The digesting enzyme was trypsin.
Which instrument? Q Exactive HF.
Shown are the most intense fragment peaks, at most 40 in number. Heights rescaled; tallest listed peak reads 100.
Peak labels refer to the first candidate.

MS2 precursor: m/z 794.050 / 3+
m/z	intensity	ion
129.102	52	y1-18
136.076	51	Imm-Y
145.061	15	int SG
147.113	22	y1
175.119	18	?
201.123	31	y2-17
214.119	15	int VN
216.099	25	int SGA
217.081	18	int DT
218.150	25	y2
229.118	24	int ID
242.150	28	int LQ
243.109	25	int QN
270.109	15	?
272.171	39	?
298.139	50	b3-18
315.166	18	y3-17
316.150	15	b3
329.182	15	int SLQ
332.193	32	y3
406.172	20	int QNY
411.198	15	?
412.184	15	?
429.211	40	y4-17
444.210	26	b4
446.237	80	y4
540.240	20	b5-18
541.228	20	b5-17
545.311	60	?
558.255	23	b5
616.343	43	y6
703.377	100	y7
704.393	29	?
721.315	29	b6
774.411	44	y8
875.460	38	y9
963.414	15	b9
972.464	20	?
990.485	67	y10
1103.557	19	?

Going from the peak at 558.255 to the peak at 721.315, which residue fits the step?
For a gap of 163.060, the match is tyrosine (Y), with residue mass 163.063.

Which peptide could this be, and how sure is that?
DSLQNYQGGVSGAIDTASAVNNAK, 99%